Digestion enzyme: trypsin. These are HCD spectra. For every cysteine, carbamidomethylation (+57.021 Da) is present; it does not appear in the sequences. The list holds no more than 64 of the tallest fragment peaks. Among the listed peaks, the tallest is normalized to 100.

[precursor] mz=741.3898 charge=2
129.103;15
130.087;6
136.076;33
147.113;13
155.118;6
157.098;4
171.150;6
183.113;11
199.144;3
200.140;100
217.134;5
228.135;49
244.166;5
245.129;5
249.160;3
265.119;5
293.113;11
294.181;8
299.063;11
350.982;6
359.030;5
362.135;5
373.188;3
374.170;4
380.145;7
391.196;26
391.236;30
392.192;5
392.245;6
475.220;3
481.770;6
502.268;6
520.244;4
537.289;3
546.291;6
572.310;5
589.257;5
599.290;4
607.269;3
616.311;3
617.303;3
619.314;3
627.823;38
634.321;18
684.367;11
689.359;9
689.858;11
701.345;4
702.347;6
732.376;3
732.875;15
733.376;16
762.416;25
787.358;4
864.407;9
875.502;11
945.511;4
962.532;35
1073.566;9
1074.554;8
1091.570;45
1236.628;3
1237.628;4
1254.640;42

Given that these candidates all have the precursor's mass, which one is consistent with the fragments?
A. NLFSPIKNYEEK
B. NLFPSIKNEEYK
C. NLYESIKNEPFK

Selected: C, NLYESIKNEPFK.

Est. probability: 99%
Annotated peaks:
200.140 → a2
228.135 → b2
1091.570 → y9
1254.640 → y10
627.823 → y10(2+)
962.532 → y8
136.076 → Imm-Y
391.236 → y3
391.196 → b3
762.416 → y6
634.321 → y5
733.376 → p-NH3(2+) iso1
129.103 → y1-H2O
732.875 → p-NH3(2+)
147.113 → y1
293.113 → YE internal
684.367 → y11(2+)
875.502 → y7
1073.566 → y9-H2O
1074.554 → y9-NH3
294.181 → y2
380.145 → YES internal
481.770 → y8(2+)
130.087 → y1-NH3
502.268 → y4-H2O
546.291 → y9(2+)
702.347 → b6-H2O
589.257 → b5-H2O
265.119 → YE-CO internal
245.129 → PF internal
362.135 → YES-H2O internal
217.134 → PF-CO internal
374.170 → b3-NH3
945.511 → y8-NH3
1237.628 → y10-H2O iso1
520.244 → b4
607.269 → b5
537.289 → y9-H2O(2+)
732.376 → p-H2O(2+)
619.314 → y10-NH3(2+)
616.311 → y5-H2O
1236.628 → y10-H2O
373.188 → b3-H2O